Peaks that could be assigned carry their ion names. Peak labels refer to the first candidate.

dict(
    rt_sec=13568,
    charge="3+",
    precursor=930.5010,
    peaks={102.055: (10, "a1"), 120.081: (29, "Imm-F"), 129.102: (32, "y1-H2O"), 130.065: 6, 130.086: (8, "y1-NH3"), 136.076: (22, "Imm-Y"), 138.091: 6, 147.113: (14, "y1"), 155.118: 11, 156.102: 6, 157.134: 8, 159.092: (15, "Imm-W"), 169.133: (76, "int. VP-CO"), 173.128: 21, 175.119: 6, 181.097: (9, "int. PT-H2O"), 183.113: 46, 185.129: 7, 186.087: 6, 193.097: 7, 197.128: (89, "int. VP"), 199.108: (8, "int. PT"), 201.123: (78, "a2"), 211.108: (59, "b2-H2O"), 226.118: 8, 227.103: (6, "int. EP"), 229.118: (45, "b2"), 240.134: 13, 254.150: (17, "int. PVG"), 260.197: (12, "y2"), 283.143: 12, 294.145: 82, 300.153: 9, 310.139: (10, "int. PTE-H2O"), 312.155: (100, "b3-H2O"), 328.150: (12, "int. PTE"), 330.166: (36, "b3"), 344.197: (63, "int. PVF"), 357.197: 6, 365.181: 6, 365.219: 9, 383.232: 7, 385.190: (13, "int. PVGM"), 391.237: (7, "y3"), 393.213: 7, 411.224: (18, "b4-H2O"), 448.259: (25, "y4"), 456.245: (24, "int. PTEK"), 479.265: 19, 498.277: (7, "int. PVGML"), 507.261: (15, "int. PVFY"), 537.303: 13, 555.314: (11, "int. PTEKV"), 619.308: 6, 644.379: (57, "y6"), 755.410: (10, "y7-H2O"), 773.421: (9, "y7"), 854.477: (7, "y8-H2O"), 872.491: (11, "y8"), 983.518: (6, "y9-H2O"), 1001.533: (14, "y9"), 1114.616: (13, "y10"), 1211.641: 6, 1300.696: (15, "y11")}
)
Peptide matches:
1. EVTVPVFYPTEKVWLEVEPVGMLK | 0.99
PTMs: none
Precursor error: +1.8 ppm
Explained intensity: 75%
Taxon: Homo sapiens
Measured neutral mass: 2788.481 Da

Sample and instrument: The sample comes from Homo sapiens. Sample details: strain: HUVEC (primary human umbilical vein endothelial cells); material: endothelial cells; treatment: interleukin 1-beta; extract: cytoplasmic fraction; method: Q Exactive, data-dependent acquisition, label-free. Digestion protease: trypsin. Precursor fragmentation: HCD.